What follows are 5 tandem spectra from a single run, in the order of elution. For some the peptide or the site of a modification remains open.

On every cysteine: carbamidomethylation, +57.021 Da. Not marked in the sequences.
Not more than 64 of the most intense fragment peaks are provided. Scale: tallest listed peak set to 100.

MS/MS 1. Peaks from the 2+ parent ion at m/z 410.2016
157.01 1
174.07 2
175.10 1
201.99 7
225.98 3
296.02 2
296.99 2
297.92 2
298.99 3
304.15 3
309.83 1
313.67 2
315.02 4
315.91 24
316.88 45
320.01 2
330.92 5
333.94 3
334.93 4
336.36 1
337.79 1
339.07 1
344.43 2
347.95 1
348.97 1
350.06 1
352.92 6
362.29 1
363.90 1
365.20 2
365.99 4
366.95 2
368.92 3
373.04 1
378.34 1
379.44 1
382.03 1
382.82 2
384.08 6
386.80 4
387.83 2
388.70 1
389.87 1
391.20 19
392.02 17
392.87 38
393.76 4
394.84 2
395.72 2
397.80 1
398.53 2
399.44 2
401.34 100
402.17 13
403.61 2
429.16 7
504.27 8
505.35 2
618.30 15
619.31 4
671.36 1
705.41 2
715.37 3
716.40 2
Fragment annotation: 304.15 = y2; 391.20 = y3; 504.27 = y4; 618.30 = y5; 201.99 = b2; 429.16 = b4; 298.99 = b3-NH3; 174.07 = a2; 401.34 = precursor-H2O++; 505.35 = y4 M+1; 619.31 = y5 M+1
Best candidate: NSNLSER
Conf.: 99%
Modifications: none
Elemental formula: C31H54N12O14
Calculated mass: 818.3882 Da
Cleavages seen: 4 of 6
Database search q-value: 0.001
Neutral mass: 818.389 Da

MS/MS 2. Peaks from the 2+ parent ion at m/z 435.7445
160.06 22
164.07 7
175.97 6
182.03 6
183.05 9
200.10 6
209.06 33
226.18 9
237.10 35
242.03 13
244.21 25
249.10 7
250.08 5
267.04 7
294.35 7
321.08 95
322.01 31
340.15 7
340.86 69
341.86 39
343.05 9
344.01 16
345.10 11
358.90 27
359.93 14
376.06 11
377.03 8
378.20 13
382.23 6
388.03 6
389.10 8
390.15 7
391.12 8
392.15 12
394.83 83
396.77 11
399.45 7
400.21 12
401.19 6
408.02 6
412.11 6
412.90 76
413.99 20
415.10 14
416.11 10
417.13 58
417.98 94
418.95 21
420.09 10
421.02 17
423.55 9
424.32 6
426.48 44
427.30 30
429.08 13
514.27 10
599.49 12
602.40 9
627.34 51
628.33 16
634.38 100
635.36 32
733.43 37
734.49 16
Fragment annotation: 244.21 = y2; 634.38 = y5; 733.43 = y6; 237.10 = b2; 400.21 = b3; 514.27 = b4; 627.34 = b5; 226.18 = y2-H2O; 340.15 = y3-NH3; 382.23 = b3-H2O; 209.06 = a2; 426.48 = precursor-H2O++; 628.33 = b5 M+1; 635.36 = y5 M+1; 734.49 = y6 M+1
Best candidate: HVYNLPK
Conf.: 80%
Neutral mass: 869.474 Da

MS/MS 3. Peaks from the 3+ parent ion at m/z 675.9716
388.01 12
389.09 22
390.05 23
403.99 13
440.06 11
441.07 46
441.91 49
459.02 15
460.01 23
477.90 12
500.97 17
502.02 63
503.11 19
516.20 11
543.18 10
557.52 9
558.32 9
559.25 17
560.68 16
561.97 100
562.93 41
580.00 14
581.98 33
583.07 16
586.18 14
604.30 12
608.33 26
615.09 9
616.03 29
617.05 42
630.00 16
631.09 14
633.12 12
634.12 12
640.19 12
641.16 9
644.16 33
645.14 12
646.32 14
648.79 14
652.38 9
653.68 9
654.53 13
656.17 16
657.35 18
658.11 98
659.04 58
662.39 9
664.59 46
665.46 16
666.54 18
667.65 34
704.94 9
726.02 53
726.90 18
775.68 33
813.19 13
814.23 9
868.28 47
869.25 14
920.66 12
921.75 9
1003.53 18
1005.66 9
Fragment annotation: 543.18 = y4; 1003.53 = y8; 502.02 = y8++; 644.16 = y10++; 726.02 = y11++; 775.68 = y12++; 868.28 = y14++; 560.68 = b9++; 559.25 = b5-NH3; 389.09 = b3-NH3 or y3-NH3
Best candidate: QYNAVYFHPDTFHCAR
Conf.: 90%
Modifications: only the fixed ones
Elemental formula: C92H124N26O25S
Calculated mass: 2024.8952 Da
Cleavages seen: 7 of 15
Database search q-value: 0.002
Neutral mass: 2024.893 Da

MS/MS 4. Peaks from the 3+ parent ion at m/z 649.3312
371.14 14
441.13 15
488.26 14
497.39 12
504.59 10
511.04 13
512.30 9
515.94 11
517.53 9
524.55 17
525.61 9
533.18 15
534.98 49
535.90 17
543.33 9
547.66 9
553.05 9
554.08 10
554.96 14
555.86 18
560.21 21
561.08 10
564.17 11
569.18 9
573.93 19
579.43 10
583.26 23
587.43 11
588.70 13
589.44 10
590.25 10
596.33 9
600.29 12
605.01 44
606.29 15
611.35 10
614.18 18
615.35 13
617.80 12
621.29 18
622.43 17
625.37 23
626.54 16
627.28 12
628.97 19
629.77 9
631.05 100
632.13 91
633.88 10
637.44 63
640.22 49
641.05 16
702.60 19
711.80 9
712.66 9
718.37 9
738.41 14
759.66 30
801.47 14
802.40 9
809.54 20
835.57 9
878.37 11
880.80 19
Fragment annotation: 625.37 = y5; 738.41 = y6; 809.54 = y7; 534.98 = y10++; 835.57 = y15++; 621.29 = b5; 878.37 = b7; 605.01 = b11++
Best candidate: YISQEEQSTAALTLYTK
Conf.: 90%
Modifications: none
Elemental formula: C86H136N20O31
Calculated mass: 1944.9680 Da
Cleavages seen: 6 of 16
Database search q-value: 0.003
Neutral mass: 1944.972 Da

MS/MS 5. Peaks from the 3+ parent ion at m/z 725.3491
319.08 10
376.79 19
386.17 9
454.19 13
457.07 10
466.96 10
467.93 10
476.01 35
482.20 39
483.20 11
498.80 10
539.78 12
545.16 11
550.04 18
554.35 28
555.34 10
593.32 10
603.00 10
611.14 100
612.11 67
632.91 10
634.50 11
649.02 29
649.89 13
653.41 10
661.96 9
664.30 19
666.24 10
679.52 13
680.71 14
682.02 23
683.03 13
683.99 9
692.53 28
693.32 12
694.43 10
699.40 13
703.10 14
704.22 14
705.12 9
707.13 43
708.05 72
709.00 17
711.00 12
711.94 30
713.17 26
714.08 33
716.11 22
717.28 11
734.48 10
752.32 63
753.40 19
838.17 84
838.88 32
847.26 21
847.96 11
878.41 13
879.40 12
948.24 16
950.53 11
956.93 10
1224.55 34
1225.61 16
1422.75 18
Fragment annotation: 386.17 = y4; 554.35 = y6; 752.32 = y8; 376.79 = y8++; 950.53 = y10; 476.01 = y10++; 649.02 = y13++; 847.26 = y17++; 956.93 = y19++; 319.08 = b3; 482.20 = b4; 692.53 = b6; 878.41 = b8; 1224.55 = b11; 1422.75 = b13; 711.94 = b13++; 734.48 = y8-H2O; 838.17 = y17-H2O++; 454.19 = a4; 539.78 = y11++ or b10-H2O++; 483.20 = b4 M+1; 555.34 = y6 M+1; 753.40 = y8 M+1; 1225.61 = b11 M+1
Best candidate: NFGYPLGEMSQPTPTPAPGGR
Conf.: 99%
Modifications: none
Elemental formula: C96H144N26O30S
Calculated mass: 2173.0262 Da
Cleavages seen: 9 of 20
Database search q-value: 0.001
Neutral mass: 2173.025 Da

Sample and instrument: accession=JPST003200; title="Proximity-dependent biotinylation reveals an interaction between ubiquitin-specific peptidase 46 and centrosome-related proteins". The sample originates from Mus musculus. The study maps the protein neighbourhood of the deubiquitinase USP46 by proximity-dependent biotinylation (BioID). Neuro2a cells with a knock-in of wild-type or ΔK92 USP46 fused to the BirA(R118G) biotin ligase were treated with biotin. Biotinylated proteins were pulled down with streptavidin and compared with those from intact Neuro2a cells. Sample conditions: strain: Neuro2a; material: cells; treatment: biotin; extract: streptavidin pull-down, SDS-PAGE gel slice, in-gel trypsin digest; method: nanoLC C18, LTQ-Orbitrap Velos Pro, data-dependent CID. enzyme=trypsin. Fragment tolerance: 0.5 m/z.